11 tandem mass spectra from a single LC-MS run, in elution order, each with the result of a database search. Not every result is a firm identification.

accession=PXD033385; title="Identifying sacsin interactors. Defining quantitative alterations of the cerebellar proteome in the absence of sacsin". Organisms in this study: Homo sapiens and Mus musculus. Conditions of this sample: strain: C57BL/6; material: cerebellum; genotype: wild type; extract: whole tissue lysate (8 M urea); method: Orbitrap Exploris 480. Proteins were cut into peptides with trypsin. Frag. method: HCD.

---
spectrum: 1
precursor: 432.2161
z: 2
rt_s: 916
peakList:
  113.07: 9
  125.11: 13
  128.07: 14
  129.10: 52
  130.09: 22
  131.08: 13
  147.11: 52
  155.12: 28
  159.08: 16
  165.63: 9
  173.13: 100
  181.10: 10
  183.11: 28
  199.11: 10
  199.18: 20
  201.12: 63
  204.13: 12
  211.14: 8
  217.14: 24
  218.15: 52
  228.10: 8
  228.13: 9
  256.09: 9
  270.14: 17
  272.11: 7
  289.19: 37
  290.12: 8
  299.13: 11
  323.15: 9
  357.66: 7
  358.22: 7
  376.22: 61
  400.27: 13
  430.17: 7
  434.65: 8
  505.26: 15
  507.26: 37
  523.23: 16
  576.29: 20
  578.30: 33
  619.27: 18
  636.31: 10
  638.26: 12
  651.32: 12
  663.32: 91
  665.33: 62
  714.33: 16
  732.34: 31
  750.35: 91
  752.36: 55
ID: LSS(-18.01)AM(+15.99)SAAK
Confidence: 0.45
Competing matches: LSSAM(+15.99)S(-18.01)AAK, 0.25
What each peak is (top candidate): 173.13: a2 | 750.35: y8 | 663.32: y7 | 201.12: b2 | 376.22: y4 | 129.10: y1-H2O | 147.11: y1 | 218.15: y2 | 289.19: y3 | 732.34: y8-H2O | 183.11: b2-H2O | 130.09: y1-NH3 | 576.29: y6-H2O | 270.14: b3 | 159.08: internal-SA | 131.08: internal-SA-CO | 323.15: y7-H2O++ | 228.10: internal-SS(-18.01)A

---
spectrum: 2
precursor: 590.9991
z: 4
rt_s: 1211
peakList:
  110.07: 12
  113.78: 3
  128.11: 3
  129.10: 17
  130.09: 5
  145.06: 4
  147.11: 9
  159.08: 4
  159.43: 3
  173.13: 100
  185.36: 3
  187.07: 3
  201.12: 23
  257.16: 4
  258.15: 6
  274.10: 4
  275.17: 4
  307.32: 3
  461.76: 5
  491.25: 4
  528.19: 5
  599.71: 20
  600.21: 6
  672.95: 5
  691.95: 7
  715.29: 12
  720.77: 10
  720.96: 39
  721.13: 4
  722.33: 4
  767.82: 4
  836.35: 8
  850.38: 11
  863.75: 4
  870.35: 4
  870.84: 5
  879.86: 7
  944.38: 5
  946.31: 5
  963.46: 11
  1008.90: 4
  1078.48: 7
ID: TVSGEESHCESHDLETESEQK
Confidence: 0.99
Theoretical neutral mass: 2359.9710 Da
Mass error: -1.6 ppm
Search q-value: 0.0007
What each peak is: 173.13: a2 | 720.96: y19+++ | 201.12: b2 | 129.10: y1-H2O | 110.07: immonium H | 963.46: y8 | 850.38: y7 | 147.11: y1 | 836.35: y14++ | 1078.48: y9 | 879.86: y15++ | 691.95: y18+++ | 258.15: y2-NH3 | 130.09: y1-NH3 | 944.38: y16++ | 672.95: y17+++ | 767.82: y13++ | 275.17: y2 | 257.16: y2-H2O | 274.10: internal-SGE | 1008.90: y17++ | 159.08: internal-GE-CO | 145.06: internal-SG | 491.25: y4 | 187.07: internal-GE

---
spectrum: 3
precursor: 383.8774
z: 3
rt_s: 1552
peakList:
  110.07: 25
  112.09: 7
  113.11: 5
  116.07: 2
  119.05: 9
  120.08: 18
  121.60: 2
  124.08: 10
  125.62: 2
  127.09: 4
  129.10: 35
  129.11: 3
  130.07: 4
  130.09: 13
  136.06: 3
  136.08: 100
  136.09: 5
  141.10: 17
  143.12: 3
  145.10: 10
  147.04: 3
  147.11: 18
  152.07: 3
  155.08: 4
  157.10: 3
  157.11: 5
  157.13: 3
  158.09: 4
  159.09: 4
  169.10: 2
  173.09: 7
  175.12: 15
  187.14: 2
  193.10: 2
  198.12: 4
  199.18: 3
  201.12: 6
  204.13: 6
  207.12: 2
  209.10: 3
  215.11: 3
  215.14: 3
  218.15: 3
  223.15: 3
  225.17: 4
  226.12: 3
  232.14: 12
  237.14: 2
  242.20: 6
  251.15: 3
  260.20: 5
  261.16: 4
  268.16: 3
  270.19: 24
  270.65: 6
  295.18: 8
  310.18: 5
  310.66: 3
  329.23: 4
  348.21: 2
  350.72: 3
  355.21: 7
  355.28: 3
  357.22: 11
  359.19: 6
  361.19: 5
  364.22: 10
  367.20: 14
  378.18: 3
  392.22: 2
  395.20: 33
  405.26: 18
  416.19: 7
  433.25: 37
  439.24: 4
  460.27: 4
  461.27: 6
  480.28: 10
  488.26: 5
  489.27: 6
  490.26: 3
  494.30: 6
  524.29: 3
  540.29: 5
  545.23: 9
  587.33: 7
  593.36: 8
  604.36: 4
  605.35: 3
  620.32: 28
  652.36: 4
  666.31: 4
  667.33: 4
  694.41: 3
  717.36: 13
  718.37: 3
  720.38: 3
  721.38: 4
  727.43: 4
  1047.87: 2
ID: RLYPGS(-18.01)VYGR
Confidence: 0.85
Theoretical neutral mass: 1148.6091 Da
Mass error: +1.1 ppm
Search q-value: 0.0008
What each peak is: 136.08: immonium Y | 433.25: b3 | 395.20: y3 | 620.32: y6 | 270.19: b2 | 405.26: a3 | 141.10: internal-S(-18.01)V-CO | 175.12: y1 | 717.36: y7 | 232.14: y2 | 587.33: b5 | 112.09: immonium R-NH3 | 359.19: y7++ | 242.20: a2 | 157.11: y1-H2O | 488.26: b9++ | 158.09: y1-NH3 | 155.08: internal-PG | 127.09: b2-NH3++ | 378.18: y3-NH3 | 226.12: internal-GS(-18.01)V | 129.11: a1 | 215.11: y2-NH3 | 310.66: y6++ | 169.10: internal-S(-18.01)V

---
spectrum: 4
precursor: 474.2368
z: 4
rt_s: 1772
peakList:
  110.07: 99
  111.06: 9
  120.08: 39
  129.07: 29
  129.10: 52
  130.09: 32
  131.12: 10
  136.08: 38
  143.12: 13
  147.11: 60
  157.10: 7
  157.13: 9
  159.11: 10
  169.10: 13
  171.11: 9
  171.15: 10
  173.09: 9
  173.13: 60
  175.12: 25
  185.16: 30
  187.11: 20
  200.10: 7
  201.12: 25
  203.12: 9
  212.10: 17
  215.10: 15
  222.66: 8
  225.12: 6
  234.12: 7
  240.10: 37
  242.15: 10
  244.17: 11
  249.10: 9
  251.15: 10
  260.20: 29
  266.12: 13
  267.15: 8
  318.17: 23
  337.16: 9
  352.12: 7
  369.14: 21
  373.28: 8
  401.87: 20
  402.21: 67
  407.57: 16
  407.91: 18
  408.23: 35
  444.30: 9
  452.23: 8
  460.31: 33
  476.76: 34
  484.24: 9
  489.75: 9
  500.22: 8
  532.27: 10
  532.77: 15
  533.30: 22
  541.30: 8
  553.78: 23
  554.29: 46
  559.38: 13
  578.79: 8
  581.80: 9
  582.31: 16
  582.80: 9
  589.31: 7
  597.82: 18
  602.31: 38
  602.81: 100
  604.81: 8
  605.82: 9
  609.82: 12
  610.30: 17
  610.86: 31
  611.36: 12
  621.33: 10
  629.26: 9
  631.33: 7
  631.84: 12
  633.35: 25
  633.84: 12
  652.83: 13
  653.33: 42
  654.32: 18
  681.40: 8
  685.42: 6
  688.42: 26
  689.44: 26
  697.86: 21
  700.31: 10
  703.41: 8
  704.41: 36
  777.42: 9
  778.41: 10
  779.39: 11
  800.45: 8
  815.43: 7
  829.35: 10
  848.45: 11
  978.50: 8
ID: no peptide assigned

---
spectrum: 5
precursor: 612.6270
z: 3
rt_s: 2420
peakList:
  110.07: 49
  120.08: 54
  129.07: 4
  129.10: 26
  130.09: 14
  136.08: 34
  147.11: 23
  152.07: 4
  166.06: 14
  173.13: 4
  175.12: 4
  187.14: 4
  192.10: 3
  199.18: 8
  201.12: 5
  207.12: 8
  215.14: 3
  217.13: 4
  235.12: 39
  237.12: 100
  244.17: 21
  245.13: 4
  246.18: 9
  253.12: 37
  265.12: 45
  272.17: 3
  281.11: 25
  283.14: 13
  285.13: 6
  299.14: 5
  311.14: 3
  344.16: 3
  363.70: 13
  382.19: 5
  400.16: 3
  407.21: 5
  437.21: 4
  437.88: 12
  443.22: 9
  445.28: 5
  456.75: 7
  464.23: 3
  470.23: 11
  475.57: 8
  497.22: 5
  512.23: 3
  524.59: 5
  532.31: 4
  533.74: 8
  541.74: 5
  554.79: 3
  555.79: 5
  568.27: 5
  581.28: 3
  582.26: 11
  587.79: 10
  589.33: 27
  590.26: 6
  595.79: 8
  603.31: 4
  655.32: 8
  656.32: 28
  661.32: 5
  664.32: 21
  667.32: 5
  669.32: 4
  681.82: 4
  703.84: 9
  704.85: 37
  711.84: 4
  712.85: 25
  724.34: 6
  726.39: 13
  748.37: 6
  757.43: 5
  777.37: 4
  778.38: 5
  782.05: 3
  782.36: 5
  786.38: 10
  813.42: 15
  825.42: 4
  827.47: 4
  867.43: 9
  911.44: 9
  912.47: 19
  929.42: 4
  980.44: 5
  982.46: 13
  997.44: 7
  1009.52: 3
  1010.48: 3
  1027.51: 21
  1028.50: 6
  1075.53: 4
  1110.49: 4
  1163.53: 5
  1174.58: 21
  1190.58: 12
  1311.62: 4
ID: TYFPH(+15.99)FDVSHGSAQVK
Confidence: 0.40
Competing matches: TYFP(+15.99)HFDVSHGSAQVK, 0.30
What each peak is (top candidate): 237.12: a2 | 120.08: immonium F | 110.07: immonium H | 265.12: b2 | 136.08: immonium Y | 589.33: y6 | 129.10: y1-H2O | 712.85: y13++ | 147.11: y1 | 664.32: y12++ | 1027.51: y10 | 1174.58: y11 | 813.42: y8 | 130.09: y1-NH3 | 363.70: y7++ | 726.39: y7 | 283.14: internal-YF-CO | 587.79: y11++ | 786.38: y14++ | 703.84: y13-H2O++ | 246.18: y2 | 475.57: y13+++ | 655.32: y12-H2O++ | 456.75: y9++ | 445.28: y4 | 524.59: y14+++ | 407.21: y8++ | 532.31: y5 | 217.13: internal-FP-CO | 777.37: y14-H2O++ | 245.13: internal-FP | 1110.49: b9 | 512.23: b8++ | 1010.48: y10-NH3 | 344.16: internal-GSAQ | 311.14: internal-YF

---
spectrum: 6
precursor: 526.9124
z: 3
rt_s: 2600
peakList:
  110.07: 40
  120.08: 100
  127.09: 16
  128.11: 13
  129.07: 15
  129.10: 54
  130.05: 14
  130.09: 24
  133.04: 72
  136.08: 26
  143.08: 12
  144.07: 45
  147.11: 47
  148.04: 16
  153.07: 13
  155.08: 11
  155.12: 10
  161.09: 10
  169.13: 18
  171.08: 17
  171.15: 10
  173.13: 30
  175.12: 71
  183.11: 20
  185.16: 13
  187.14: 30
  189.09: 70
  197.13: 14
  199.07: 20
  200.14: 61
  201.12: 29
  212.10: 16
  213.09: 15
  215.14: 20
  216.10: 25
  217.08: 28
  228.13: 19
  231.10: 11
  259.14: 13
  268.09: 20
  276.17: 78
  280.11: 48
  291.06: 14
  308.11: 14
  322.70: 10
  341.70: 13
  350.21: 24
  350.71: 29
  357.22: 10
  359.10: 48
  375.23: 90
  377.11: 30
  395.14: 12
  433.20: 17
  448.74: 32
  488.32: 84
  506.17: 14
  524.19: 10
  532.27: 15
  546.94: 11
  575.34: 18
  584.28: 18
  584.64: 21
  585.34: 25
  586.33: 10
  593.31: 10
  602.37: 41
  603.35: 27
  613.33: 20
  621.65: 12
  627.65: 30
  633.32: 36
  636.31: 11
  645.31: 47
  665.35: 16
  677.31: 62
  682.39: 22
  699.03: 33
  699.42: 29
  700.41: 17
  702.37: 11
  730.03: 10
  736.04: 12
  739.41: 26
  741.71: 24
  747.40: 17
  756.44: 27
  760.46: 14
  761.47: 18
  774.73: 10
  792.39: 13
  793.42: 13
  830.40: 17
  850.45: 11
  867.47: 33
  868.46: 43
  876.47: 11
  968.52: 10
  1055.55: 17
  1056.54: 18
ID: DTC(+57.02)FSTE(-18.01)GPNLVTR
Confidence: 0.45
Competing matches: DTC(+57.02)FST(-18.01)EGPNLVTR, 0.35; DTC(+57.02)FS(-18.01)TEGPNLVTR, 0.05
What each peak is (top candidate): 120.08: immonium F | 375.23: y3 | 488.32: y4 | 276.17: y2 | 133.04: immonium C(cam) | 175.12: y1 | 189.09: a2 | 359.10: b3-H2O | 602.37: y5 | 867.47: y8 | 377.11: b3 | 699.42: y6 | 217.08: b2 | 756.44: y7 | 739.41: y7-NH3 | 585.34: y5-NH3 | 350.21: y6++ | 682.39: y6-NH3 | 199.07: b2-H2O | 1056.54: y10 M+1 | 1055.55: y10 | 506.17: b4-H2O | 259.14: y2-NH3 | 341.70: y6-NH3++ | 395.14: internal-C(+57.02)FS | 850.45: y8-NH3 | 524.19: b4 | 357.22: y3-H2O | 968.52: y9 | 593.31: y11-NH3++

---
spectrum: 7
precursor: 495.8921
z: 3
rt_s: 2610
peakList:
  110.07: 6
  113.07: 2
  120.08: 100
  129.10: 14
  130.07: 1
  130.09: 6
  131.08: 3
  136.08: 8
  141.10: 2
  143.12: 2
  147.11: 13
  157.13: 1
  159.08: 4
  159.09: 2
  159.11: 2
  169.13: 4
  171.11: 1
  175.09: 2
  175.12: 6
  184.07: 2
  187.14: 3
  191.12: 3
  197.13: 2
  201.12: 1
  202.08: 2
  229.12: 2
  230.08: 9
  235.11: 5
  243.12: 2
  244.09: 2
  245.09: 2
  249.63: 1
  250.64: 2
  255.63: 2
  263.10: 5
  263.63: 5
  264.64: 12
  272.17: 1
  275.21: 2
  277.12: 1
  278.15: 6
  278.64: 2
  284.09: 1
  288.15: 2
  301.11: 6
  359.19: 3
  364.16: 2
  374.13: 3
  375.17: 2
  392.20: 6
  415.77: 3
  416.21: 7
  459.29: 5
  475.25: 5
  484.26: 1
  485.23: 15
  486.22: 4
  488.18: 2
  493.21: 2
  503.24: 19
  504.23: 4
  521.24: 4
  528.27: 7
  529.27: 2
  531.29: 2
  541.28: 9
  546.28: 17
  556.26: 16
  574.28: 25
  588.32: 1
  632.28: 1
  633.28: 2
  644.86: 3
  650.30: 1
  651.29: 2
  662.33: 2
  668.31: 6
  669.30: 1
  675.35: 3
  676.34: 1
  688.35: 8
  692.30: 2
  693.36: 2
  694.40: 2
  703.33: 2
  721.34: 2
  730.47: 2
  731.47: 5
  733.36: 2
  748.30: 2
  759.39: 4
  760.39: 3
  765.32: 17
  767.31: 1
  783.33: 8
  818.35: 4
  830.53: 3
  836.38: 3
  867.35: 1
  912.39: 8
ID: RMAGSAFD(-18.01)FENMK
Confidence: 0.90
Theoretical neutral mass: 1484.6541 Da
Mass error: +0.3 ppm
What each peak is: 120.08: immonium F | 574.28: b6 | 503.24: b5 | 546.28: a6 | 765.32: y6 | 556.26: b6-H2O | 485.23: b5-H2O | 129.10: y1-H2O | 147.11: y1 | 912.39: y7 | 416.21: b4 | 392.20: y3 | 130.09: y1-NH3 | 668.31: y5 | 278.15: y2 | 475.25: a5 | 818.35: b8 | 159.08: internal-SA | 521.24: y4 | 374.13: internal-D(-18.01)FE | 131.08: internal-SA-CO | 359.19: b3 | 288.15: b2 | 703.33: b7-H2O | 651.29: y5-NH3 | 748.30: y6-NH3 | 375.17: y3-NH3 | 721.34: b7 | 488.18: internal-D(-18.01)FEN | 245.09: internal-FD(-18.01) | 244.09: internal-EN | 278.64: b6-H2O++ | 277.12: internal-FE | 650.30: y5-H2O

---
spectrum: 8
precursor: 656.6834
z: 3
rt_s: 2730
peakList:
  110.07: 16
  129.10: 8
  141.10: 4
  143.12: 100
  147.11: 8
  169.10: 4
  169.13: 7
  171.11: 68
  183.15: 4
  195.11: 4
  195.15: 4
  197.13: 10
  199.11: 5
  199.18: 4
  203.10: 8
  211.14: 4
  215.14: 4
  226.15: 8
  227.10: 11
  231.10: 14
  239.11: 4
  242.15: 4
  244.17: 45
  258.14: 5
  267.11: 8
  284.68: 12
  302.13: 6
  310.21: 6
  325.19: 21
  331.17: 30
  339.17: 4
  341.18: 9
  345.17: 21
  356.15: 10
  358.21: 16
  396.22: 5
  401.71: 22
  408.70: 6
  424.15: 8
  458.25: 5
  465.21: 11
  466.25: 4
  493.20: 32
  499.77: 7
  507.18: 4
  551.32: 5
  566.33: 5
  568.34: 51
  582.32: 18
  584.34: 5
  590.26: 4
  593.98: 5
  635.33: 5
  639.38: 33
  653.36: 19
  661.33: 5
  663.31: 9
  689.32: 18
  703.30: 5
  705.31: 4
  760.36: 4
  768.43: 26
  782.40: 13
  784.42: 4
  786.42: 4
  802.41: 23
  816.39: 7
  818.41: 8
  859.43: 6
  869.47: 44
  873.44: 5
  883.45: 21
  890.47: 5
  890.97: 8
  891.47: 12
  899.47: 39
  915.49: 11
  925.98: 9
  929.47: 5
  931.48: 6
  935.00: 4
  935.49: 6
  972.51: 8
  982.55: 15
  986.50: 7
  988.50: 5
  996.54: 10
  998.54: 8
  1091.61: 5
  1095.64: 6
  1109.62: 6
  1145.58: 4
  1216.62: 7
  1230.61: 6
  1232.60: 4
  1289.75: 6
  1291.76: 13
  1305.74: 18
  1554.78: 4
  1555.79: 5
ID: no peptide assigned

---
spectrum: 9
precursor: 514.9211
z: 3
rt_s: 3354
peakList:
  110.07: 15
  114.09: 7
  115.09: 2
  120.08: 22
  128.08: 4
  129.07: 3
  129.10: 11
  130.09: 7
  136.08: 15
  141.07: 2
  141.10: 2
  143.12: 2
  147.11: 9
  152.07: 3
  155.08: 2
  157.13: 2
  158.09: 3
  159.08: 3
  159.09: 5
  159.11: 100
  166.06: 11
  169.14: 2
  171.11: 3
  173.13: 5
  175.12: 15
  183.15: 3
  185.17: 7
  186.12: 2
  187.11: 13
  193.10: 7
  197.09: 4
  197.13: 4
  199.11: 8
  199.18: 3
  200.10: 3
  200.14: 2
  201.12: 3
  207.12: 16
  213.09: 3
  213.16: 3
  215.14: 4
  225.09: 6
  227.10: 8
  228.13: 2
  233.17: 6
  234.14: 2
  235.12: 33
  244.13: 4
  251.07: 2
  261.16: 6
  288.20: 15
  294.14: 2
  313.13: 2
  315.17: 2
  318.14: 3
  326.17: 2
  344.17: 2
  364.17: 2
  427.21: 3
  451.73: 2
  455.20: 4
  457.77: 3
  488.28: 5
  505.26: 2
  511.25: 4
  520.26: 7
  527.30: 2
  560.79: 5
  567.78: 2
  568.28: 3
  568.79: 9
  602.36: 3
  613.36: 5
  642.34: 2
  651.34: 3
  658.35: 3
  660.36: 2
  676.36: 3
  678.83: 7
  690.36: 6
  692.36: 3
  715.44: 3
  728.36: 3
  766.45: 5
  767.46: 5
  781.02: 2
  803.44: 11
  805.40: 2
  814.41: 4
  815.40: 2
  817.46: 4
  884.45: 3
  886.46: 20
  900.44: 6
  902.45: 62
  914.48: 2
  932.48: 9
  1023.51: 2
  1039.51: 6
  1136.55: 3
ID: SVGYPHPEW(+15.99)IWR
Confidence: 0.65
What each peak is: 159.11: a2 | 902.45: y6 | 235.12: internal-PH | 207.12: internal-PH-CO | 110.07: immonium H | 175.12: y1 | 136.08: immonium Y | 187.11: b2 | 568.79: y8++ | 227.10: internal-PE | 199.11: internal-PE-CO | 678.83: y10++ | 520.26: y7++ | 1039.51: y7 | 159.09: immonium W | 455.20: internal-GYPH | 244.13: b3 | 511.25: y7-H2O++ | 676.36: y4 | 318.14: internal-GYP | 158.09: y1-NH3 | 728.36: y11++ | 884.45: y6-H2O | 1136.55: y8 | 451.73: y6++ | 805.40: y5 | 344.17: y2-NH3

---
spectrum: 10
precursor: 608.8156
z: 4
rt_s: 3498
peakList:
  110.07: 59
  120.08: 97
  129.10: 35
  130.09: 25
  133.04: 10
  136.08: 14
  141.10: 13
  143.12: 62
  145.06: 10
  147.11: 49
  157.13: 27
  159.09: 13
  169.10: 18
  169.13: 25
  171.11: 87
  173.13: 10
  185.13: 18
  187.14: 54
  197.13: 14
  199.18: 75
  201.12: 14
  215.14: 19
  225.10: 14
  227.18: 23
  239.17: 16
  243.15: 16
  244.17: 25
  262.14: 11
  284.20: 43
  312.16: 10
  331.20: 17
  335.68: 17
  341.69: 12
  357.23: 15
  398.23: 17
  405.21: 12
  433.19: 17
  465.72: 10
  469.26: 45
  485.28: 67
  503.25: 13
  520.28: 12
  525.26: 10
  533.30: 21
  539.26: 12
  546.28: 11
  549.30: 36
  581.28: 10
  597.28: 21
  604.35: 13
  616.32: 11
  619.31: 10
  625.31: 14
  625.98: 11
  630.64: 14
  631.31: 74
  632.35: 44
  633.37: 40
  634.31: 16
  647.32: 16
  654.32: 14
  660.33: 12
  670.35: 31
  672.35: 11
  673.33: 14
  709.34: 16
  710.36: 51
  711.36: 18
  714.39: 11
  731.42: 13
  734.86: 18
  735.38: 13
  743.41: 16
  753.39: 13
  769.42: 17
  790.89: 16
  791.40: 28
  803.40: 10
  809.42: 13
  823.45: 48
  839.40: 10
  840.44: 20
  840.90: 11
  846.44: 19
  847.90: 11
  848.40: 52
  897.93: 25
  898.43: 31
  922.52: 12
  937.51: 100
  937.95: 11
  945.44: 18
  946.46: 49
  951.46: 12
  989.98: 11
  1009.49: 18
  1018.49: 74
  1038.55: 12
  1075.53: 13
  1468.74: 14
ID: not identified

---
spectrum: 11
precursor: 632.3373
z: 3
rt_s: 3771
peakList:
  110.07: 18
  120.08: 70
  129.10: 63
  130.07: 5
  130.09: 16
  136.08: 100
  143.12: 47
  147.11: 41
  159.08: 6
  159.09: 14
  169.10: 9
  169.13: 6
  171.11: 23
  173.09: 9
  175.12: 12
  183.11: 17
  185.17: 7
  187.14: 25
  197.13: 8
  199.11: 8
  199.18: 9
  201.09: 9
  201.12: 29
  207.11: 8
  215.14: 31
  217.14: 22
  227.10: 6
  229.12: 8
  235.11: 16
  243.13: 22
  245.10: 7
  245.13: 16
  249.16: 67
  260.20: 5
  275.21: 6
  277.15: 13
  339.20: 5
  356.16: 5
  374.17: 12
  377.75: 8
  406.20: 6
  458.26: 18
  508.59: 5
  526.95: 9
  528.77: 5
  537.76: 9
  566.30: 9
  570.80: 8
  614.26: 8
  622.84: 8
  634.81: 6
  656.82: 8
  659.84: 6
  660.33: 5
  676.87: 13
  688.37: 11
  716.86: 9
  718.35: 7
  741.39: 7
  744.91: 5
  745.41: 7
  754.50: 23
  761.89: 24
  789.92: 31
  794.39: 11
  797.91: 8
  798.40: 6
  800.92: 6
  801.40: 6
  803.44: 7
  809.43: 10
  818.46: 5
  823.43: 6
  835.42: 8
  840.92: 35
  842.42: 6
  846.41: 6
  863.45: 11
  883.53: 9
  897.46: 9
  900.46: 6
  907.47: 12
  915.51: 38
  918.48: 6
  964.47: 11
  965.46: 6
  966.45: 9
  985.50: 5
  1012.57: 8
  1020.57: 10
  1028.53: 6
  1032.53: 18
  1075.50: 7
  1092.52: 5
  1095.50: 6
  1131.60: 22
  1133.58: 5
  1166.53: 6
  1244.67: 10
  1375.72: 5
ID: YIELMIVNDHLMFKK via the M+1 peak
Confidence: 0.99
Theoretical neutral mass: 1892.9892 Da
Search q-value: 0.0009
What each peak is: 136.08: immonium Y | 120.08: immonium F | 249.16: a2 | 129.10: y1-H2O | 147.11: y1 | 1131.60: y9 | 1032.53: y8 | 110.07: immonium H | 130.09: y1-NH3 | 277.15: b2 | 374.17: internal-ELM | 688.37: y11++ | 809.43: y13++ | 1244.67: y10 | 566.30: y9++ | 622.84: y10++ | 745.41: b6-H2O | 800.92: y13-NH3++ | 900.46: y7-H2O | 918.48: y7 | 801.40: b13-H2O++ | 275.21: y2 | 406.20: b3 | 356.16: internal-ELM-H2O | 1375.72: y11 | 744.91: y12++